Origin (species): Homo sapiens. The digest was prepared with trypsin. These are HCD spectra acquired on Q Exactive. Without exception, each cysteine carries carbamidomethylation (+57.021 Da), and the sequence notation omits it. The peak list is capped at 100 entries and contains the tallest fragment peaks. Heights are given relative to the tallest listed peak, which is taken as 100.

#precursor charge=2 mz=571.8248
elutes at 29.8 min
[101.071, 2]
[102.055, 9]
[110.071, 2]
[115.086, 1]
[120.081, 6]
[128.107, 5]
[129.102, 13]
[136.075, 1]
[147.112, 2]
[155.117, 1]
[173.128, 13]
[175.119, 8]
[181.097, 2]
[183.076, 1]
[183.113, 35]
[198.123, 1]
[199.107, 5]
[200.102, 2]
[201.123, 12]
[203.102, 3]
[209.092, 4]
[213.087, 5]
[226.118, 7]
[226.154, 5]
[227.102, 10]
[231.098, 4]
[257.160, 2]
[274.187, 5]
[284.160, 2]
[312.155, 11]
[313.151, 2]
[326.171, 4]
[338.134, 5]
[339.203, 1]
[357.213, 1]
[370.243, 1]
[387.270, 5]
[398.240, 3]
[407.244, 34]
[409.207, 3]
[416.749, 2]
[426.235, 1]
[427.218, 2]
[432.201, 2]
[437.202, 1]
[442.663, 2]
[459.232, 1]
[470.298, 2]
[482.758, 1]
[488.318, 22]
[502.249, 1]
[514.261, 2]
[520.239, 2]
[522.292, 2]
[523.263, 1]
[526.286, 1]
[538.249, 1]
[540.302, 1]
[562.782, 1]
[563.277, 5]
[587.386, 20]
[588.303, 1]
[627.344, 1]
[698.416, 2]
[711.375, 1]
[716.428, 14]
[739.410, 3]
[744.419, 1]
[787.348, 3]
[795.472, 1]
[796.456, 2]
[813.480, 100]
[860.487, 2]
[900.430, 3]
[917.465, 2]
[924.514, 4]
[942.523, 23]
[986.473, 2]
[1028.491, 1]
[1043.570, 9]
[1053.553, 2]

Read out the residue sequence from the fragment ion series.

The precursor ion (m/z 571.8248, charge 2+) has a neutral mass of 1141.635 Da.

y-ion series, C-terminus onward, starting at 19.018 (water plus a proton):
y1 175.119: +156.101 = R
y2 274.187: +99.068 = V
y3 387.270: +113.083 = L/I
y4 488.318: +101.048 = T
y5 587.386: +99.068 = V
y6 716.428: +129.042 = E
y7 813.480: +97.052 = P
y8 942.523: +129.043 = E
y9 1043.570: +101.047 = T
MH+ minus the last y ion: 99.07 = V

b ladder (N-terminus first), start = proton (1.007):
b2 201.123: +200.116 = a gap that could be L/I + S, or T + V
b4 427.218: +226.095 = a gap that could be E + P

Assigned peptide VTEPEVTIVR, theoretical mass 1141.634 Da. These steps cannot tell L from I.

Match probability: 0.99
Peak annotations: 102.055 immonium E, 173.128 a2, 175.119 y1, 183.113 b2-H2O, 199.107 int(EP-CO), 201.123 b2, 203.102 int(TE-CO), 209.092 int(EP-H2O), 213.087 int(TE-H2O), 227.102 int(EP), 231.098 int(TE), 257.160 y2-NH3, 274.187 y2, 312.155 b3-H2O, 326.171 int(PEV), 370.243 y3-NH3, 387.270 y3, 398.240 y7-H2O^2, 407.244 y7^2, 409.207 b4-H2O, 427.218 b4, 488.318 y4, 522.292 y9^2, 538.249 b5-H2O, 540.302 int(PEVTI), 587.386 y5, 698.416 y6-H2O, 716.428 y6, 795.472 y7-H2O, 796.456 y7-NH3, 813.480 y7, 924.514 y8-H2O, 942.523 y8, 1043.570 y9